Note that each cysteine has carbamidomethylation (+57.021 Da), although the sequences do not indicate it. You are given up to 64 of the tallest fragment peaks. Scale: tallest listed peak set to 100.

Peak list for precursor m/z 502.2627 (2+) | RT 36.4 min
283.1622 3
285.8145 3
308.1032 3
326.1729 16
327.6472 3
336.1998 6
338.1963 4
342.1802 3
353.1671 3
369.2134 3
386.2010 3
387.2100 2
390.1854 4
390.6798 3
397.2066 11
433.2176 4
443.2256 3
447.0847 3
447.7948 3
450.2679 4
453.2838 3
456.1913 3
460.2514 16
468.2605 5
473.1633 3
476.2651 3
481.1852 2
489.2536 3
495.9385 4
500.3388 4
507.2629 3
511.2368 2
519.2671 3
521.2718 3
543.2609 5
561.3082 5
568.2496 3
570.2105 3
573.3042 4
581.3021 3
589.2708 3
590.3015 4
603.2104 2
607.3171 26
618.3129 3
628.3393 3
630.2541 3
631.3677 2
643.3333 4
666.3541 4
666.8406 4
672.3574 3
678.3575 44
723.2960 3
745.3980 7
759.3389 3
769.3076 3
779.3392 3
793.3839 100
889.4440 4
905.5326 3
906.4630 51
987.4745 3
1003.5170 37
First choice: PLDAFGVER
Confidence: 0.99
Theoretical neutral mass: 1002.5134 Da | Error: -2.6 ppm | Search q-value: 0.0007 | Protein match: Lipoprotein (CCNA_02597, A0A0H3C9H7) | Protein positions: 105-113 | Protein's organism: Caulobacter vibrioides | Termini: one end was not made by the enzyme | Residues whose order the peaks leave open: G6-R9
Marked peaks:
283.1622 3 n/a
285.8145 3 n/a
308.1032 3 n/a
326.1729 16 b3
327.6472 3 n/a
336.1998 6 n/a
338.1963 4 n/a
342.1802 3 n/a
353.1671 3 n/a
369.2134 3 a4
386.2010 3 y3-NH3
387.2100 2 n/a
390.1854 4 n/a
390.6798 3 n/a
397.2066 11 b4
433.2176 4 n/a
443.2256 3 y4-NH3
447.0847 3 n/a
447.7948 3 n/a
450.2679 4 n/a
453.2838 3 n/a
456.1913 3 n/a
460.2514 16 y4
468.2605 5 n/a
473.1633 3 n/a
476.2651 3 n/a
481.1852 2 n/a
489.2536 3 n/a
495.9385 4 n/a
500.3388 4 n/a
507.2629 3 n/a
511.2368 2 n/a
519.2671 3 n/a
521.2718 3 n/a
543.2609 5 n/a
561.3082 5 n/a
568.2496 3 n/a
570.2105 3 n/a
573.3042 4 n/a
581.3021 3 n/a
589.2708 3 n/a
590.3015 4 y5-NH3
603.2104 2 n/a
607.3171 26 y5
618.3129 3 n/a
628.3393 3 n/a
630.2541 3 n/a
631.3677 2 n/a
643.3333 4 n/a
666.3541 4 n/a
666.8406 4 n/a
672.3574 3 n/a
678.3575 44 y6
723.2960 3 n/a
745.3980 7 n/a
759.3389 3 n/a
769.3076 3 n/a
779.3392 3 n/a
793.3839 100 y7
889.4440 4 y8-NH3
905.5326 3 n/a
906.4630 51 y8
987.4745 3 n/a
1003.5170 37 parent

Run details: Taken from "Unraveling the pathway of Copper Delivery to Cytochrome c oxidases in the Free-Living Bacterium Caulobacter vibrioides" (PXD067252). Origin (species): Caulobacter vibrioides NA1000. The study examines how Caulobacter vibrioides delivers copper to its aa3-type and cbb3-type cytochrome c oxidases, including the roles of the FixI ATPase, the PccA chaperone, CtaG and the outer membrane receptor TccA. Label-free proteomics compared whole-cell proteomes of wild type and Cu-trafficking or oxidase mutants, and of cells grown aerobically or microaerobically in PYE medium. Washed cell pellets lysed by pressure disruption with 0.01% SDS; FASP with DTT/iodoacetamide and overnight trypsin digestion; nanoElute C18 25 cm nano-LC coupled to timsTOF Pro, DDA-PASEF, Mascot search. Sample conditions: strain: NA1000; material: whole cells. Proteins were cut into peptides with trypsin. Data were collected on timsTOF Pro.